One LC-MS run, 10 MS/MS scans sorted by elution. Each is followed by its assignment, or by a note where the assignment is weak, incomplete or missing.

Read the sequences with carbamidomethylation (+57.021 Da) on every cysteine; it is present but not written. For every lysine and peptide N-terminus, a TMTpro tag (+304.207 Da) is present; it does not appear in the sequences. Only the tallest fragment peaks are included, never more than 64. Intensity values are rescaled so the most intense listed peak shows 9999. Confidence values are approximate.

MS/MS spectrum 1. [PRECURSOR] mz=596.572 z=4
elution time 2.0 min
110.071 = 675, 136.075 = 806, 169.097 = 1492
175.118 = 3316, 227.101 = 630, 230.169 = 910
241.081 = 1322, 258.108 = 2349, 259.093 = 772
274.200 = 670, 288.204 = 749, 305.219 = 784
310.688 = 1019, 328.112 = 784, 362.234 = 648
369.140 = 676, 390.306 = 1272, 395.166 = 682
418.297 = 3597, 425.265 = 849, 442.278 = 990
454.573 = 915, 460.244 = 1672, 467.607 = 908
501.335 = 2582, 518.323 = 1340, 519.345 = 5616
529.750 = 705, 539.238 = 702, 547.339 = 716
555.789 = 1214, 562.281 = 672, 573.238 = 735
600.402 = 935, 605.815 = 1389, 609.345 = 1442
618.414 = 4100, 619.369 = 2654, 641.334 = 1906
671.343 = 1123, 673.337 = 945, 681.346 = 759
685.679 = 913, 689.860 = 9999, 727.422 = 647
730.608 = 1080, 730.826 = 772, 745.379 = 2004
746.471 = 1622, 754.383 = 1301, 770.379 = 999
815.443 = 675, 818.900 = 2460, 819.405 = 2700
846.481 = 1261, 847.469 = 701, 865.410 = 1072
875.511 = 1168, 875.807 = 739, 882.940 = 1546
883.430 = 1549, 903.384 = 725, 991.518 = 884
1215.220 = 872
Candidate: LTVQEEPATTNREPSHIR isolated at M+1
Chance of being right: 99%
Alternatives: none
Molecular formula: C95[13C]7H169N29[15N]2O34
Cleavages seen: 12 of 17
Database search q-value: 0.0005
From protein: Glutathione S-transferase C-terminal domain-containing protein (GSTCD, Q8NEC7)
Fragment assignments: y1 at 175.118; y2 at 288.204; y3 at 425.265; y5 at 609.345; y10^2+ at 605.815; y11^2+ at 641.334; y12^2+ at 689.860; y12^3+ at 460.244; y13^2+ at 754.383; y14^2+ at 818.900; y15^2+ at 882.940; b1 at 418.297; b2 at 519.345; b3 at 618.414; b4 at 746.471; b5 at 875.511; y12-NH3^2+ at 681.346; y13-H2O^2+ at 745.379; b2-H2O at 501.335; b3-H2O at 600.402; a1 at 390.306; int. PA at 169.097; int. EP at 227.101; int. EE-H2O at 241.081; int. QE at 258.108; int. EE at 259.093; H immonium at 110.071; y14^2+ isotope at 819.405

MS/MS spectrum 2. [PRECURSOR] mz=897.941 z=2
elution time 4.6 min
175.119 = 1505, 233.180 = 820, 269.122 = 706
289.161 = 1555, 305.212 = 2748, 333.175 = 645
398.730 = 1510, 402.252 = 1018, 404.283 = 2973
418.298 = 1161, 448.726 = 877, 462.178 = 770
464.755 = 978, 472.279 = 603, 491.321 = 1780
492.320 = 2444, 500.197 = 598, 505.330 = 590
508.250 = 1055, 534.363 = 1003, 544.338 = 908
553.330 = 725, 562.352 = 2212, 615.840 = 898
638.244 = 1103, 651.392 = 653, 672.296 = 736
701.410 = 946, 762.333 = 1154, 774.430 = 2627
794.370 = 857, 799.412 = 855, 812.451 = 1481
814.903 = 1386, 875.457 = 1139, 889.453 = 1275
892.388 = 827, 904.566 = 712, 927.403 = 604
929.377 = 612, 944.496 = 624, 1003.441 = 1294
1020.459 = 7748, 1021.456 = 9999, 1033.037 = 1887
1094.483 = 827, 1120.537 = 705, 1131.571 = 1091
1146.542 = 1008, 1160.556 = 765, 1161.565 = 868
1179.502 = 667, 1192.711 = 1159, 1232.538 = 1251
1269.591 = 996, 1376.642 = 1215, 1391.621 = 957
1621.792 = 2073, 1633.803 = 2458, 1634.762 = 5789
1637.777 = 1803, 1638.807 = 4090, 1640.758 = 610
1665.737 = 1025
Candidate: VSAPDGPCPTGFER isolated at M+1
Chance of being right: 70%
Alternatives: none
Fragment assignments: y1 at 175.119; y4 at 508.250; y9 at 1020.459; y11 at 1232.538; b1 at 404.283; b2 at 491.321; b3 at 562.352; b5 at 774.430; y9-NH3 at 1003.441; b3-H2O at 544.338; a3 at 534.363; tag ion at 305.212; y9 isotope at 1021.456

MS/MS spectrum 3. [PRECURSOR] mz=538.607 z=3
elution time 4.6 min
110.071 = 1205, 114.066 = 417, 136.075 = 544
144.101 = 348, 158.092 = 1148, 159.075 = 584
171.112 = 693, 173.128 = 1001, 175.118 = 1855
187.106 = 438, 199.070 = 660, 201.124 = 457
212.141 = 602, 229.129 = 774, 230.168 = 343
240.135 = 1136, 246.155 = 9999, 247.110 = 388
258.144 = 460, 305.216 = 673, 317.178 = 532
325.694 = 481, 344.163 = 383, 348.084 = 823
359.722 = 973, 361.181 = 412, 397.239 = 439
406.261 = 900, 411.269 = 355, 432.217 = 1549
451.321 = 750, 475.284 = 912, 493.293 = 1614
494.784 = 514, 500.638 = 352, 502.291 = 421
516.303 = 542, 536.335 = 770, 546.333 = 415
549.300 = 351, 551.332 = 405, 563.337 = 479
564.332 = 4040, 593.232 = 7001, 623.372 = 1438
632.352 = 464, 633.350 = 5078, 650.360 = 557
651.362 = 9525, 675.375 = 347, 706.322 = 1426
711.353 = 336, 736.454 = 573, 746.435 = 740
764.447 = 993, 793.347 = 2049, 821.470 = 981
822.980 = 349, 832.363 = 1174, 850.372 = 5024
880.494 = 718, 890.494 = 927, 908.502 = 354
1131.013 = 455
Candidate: no peptide assigned

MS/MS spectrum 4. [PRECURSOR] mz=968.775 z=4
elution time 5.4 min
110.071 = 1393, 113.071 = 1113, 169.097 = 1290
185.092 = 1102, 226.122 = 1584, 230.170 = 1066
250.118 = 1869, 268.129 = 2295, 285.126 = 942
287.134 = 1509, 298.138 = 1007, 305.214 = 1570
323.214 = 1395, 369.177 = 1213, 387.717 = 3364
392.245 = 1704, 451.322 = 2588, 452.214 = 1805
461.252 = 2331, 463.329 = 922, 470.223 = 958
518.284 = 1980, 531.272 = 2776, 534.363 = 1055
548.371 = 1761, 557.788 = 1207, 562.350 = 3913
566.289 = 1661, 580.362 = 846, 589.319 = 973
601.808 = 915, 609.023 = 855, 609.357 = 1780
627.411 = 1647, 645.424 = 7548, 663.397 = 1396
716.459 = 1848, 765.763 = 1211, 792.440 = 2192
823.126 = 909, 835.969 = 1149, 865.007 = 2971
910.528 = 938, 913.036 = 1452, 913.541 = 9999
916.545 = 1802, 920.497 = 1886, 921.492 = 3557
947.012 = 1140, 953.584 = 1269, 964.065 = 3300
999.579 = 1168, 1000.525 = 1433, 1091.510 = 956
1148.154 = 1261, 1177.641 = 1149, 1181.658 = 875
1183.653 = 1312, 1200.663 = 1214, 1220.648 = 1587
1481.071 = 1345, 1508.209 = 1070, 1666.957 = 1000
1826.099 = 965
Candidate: SVATEERAAPSTAPAEATPPKPGEAEAPPK isolated at M+2
Chance of being right: 90%
Alternatives: none
Molecular formula: C151[13C]21H280N38[15N]6O55
Cleavages seen: 17 of 29
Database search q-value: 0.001
From protein: BAG family molecular chaperone regulator 3 (BAG3, O95817)
Fragment assignments: y1 at 451.322; y2 at 548.371; y3 at 645.424; y3^2+ at 323.214; y4 at 716.459; y6 at 916.545; y11^2+ at 865.007; y12^2+ at 913.541; y12^3+ at 609.357; y13^2+ at 964.065; y14^2+ at 999.579; y17^2+ at 1148.154; y17^3+ at 765.763; y18^2+ at 1183.653; y19^3+ at 823.126; b1 at 392.245; b3 at 562.350; b4 at 663.397; b5 at 792.440; b6 at 921.492; y3-H2O at 627.411; y9-H2O at 1181.658; a3 at 534.363; int. AP at 169.097; int. PS at 185.092; int. PAE at 298.138; int. APAE at 369.177; int. PAEAT at 470.223; int. PPKPGE at 910.528; tag ion at 305.214

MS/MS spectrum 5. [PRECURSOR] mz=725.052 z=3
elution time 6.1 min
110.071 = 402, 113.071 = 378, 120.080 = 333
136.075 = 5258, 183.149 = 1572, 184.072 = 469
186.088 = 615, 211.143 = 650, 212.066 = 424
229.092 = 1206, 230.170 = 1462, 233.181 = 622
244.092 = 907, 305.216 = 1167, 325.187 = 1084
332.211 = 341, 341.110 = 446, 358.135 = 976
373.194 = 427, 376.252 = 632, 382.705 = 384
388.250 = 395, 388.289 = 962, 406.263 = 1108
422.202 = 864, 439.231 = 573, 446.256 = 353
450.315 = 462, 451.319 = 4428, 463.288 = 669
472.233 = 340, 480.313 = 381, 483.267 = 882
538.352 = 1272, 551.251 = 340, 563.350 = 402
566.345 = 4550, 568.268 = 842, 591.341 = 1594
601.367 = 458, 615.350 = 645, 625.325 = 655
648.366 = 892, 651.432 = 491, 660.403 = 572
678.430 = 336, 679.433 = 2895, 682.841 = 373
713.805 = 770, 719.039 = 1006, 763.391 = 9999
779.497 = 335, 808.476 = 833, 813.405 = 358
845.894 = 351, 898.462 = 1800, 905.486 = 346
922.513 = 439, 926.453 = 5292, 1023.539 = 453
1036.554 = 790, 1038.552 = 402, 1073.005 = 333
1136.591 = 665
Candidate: TGQGDYPLNNELDK isolated at M+1
Chance of being right: 99%
Alternatives: none
Molecular formula: C82[13C]14H152N20[15N]4O32
Cleavages seen: 12 of 13
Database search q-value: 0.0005
From protein: E3 UFM1-protein ligase 1 (UFL1, O94874)
Fragment assignments: y1 at 451.319; y2 at 566.345; y3 at 679.433; y4 at 808.476; y5 at 922.513; y6 at 1036.554; b1 at 406.263; b2 at 463.288; b3 at 591.341; b4 at 648.366; b5 at 763.391; b6 at 926.453; b8 at 1136.591; y5-NH3 at 905.486; y8-NH3^2+ at 615.350; a3 at 563.350; a6 at 898.462; parent-NH3^3+ at 719.039; int. PL-CO at 183.149; int. GQ at 186.088; int. PL at 211.143; int. NN at 229.092; int. NE at 244.092; int. PLN at 325.187; int. NNE at 358.135; int. PLNN at 439.231; int. PLNNE at 568.268; Y immonium at 136.075; tag ion at 305.216

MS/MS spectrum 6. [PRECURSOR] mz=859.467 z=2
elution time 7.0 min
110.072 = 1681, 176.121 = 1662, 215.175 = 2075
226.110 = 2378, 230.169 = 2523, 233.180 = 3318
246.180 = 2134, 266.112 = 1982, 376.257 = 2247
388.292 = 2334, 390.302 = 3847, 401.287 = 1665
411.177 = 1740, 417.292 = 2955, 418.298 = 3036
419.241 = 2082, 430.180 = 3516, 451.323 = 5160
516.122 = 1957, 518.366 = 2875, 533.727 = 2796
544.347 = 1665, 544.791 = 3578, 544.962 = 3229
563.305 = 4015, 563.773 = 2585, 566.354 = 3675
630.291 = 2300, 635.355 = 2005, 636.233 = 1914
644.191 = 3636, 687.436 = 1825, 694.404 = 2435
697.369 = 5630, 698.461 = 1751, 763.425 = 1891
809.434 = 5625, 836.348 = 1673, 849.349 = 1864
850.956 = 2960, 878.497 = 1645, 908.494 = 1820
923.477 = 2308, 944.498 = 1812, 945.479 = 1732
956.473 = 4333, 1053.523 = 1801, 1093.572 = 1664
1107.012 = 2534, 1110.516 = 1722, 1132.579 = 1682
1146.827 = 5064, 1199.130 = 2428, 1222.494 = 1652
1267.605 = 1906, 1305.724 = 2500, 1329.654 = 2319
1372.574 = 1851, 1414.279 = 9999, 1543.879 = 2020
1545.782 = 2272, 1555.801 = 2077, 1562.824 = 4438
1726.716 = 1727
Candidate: IEFDNEVDK isolated at M+1
Chance of being right: 99%
Alternatives: none
Molecular formula: C64[13C]14H123N13[15N]4O25
Cleavages seen: 6 of 8
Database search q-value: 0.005
From protein: Receptor-type tyrosine-protein phosphatase C (PTPRC, P08575)
Fragment assignments: y1 at 451.323; y2 at 566.354; y5 at 908.494; b1 at 418.298; b3 at 694.404; b4 at 809.434; b5 at 923.477; a1 at 390.302

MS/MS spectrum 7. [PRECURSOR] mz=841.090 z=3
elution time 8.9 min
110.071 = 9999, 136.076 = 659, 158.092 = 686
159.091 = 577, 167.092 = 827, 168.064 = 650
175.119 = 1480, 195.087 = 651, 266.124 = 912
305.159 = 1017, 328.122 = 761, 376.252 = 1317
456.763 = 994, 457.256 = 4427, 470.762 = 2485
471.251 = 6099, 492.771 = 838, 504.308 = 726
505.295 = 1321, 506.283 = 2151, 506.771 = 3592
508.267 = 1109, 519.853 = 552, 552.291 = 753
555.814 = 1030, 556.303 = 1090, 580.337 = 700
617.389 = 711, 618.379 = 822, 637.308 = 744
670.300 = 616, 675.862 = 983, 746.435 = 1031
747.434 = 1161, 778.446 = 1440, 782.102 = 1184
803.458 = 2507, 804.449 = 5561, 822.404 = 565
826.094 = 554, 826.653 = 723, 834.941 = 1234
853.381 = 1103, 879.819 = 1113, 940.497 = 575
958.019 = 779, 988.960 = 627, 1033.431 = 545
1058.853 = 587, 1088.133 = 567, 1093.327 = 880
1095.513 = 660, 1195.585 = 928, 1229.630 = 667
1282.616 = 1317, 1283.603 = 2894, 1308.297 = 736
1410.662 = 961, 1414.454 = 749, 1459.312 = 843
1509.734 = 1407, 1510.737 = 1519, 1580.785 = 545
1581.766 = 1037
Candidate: AQ(deam)LEGHAVQSTLQSEEWFR
Chance of being right: 80%
Alternatives: AQLEGHAVQSTLQ(deam)SEEWFR (confidence 10%)
From protein: Neurofilament heavy polypeptide (NEFH, P12036)
Fragment assignments for the first candidate: y1 at 175.119; y3 at 508.267; y4 at 637.308; y6 at 853.381; y9 at 1195.585; y10 at 1282.616; y11 at 1410.662; y12 at 1509.734; y13 at 1580.785; b1 at 376.252; b2 at 505.295; b3 at 618.379; b4 at 747.434; b5 at 804.449; b6^2+ at 471.251; b7^2+ at 506.771; b8^2+ at 556.303; b13^2+ at 834.941; y1-NH3 at 158.092; y2-NH3 at 305.159; int. GH-CO at 167.092; int. GH at 195.087; int. GHA at 266.124; H immonium at 110.071; W immonium at 159.091; y12 isotope at 1510.737

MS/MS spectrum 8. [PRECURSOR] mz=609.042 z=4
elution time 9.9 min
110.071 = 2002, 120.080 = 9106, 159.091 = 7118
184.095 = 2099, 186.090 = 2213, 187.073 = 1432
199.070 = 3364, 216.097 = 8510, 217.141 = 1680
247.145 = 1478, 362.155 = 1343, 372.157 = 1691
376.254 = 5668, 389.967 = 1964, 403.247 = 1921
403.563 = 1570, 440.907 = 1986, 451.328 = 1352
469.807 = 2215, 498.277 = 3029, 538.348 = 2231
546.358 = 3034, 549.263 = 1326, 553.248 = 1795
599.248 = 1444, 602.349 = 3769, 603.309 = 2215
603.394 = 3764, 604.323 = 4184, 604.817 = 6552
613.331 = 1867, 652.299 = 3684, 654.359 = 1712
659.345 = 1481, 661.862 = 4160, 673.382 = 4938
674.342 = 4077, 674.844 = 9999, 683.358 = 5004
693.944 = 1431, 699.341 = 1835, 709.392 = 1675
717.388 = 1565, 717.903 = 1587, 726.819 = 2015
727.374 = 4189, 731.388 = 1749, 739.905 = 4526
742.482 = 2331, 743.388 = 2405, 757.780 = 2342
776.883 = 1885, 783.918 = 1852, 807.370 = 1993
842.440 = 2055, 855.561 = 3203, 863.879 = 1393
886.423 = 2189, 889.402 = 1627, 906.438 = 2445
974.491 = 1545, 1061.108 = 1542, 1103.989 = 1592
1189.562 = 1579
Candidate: APEAWDYGQGFVNEEM(ox)IR isolated at M+1
Chance of being right: 85%
Alternatives: none
Molecular formula: C102[13C]7H159N25[15N]2O34S
Cleavages seen: 6 of 17
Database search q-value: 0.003
From protein: NADH-cytochrome b5 reductase 3 (CYB5R3, P00387)
Fragment assignments: y6 at 807.370; y7 at 906.438; b1 at 376.254; b3 at 602.349; b4 at 673.382; b6 at 974.491; y7-CH4SO at 842.440; y7-NH3 at 889.402; int. PEAWD at 599.248; F immonium at 120.080; W immonium at 159.091

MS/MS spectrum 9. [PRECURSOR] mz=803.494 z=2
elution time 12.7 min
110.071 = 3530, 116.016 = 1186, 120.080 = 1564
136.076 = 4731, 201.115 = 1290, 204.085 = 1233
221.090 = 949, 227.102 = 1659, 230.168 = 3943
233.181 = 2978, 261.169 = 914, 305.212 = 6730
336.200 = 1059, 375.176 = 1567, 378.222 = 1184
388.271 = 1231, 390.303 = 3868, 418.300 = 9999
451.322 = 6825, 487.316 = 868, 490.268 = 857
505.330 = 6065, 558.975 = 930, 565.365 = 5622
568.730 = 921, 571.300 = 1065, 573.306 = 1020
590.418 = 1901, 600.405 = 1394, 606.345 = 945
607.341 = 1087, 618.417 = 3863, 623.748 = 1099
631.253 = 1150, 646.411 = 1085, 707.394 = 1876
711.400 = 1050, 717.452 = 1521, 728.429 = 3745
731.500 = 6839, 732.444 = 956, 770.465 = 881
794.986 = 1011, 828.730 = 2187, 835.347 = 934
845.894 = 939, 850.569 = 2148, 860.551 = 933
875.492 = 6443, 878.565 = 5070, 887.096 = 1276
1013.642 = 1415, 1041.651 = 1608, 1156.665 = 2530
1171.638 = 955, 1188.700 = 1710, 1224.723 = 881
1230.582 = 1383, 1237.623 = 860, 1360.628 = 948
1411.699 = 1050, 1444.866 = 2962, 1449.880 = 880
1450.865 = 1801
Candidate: ISLLFYNK
Chance of being right: 98%
Alternatives: none
Molecular formula: C65[13C]14H126N12[15N]4O18
Cleavages seen: 7 of 7
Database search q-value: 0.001
From protein: Adenylate cyclase type 2 (ADCY2, Q08462)
Fragment assignments: y1 at 451.322; y2 at 565.365; y3 at 728.429; y4 at 875.492; y7 at 1188.700; b1 at 418.300; b2 at 505.330; b3 at 618.417; b4 at 731.500; b5 at 878.565; y3-NH3 at 711.400; b3-H2O at 600.405; a1 at 390.303; a3 at 590.418; parent-NH3^2+ at 794.986; F immonium at 120.080; Y immonium at 136.076

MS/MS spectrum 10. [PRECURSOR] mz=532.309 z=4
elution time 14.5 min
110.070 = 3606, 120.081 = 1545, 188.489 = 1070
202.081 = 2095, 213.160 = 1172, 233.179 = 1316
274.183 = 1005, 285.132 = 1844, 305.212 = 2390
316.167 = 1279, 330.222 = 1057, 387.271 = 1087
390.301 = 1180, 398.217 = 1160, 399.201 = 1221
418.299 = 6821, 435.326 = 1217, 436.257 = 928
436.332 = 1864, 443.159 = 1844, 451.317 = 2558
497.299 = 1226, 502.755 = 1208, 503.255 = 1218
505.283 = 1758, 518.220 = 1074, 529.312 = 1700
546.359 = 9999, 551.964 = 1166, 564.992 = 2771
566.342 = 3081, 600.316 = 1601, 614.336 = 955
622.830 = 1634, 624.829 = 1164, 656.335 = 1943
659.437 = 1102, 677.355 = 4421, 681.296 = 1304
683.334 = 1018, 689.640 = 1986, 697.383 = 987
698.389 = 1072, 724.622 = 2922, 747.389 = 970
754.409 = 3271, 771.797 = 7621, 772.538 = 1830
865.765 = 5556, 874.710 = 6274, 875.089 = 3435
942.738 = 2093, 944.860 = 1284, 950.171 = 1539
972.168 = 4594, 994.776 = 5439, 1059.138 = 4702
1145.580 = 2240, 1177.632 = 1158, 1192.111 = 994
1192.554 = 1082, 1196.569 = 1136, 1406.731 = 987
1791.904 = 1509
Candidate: LQLLSNLFHGMDK isolated at M+2
Chance of being right: 99%
Alternatives: none
Molecular formula: C84[13C]14H160N20[15N]4O25S
Cleavages seen: 8 of 12
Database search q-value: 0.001
From protein: Eukaryotic translation initiation factor 3 subunit M (EIF3M, Q7L2H7)
Fragment assignments: y1 at 451.317; y2 at 566.342; y3 at 697.383; y4 at 754.409; b1 at 418.299; b2 at 546.359; b3 at 659.437; b4 at 772.538; y8-NH3^2+ at 624.829; a1 at 390.301; int. LFH at 398.217; H immonium at 110.070; F immonium at 120.081; tag ion at 305.212; y3 isotope at 698.389

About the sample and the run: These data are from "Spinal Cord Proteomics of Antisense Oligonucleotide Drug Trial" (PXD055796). The sample was prepared from Homo sapiens. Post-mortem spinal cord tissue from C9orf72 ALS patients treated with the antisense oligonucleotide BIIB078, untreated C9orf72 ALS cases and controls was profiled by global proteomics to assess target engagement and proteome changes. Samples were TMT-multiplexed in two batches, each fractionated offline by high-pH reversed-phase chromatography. Sample details: run type: fraction series; material: spinal cord tissue; extract: high-pH reversed-phase peptide fraction; fraction: 58. The peptides result from digestion with trypsin. MS2 spectra: HCD, acquired on Orbitrap Astral.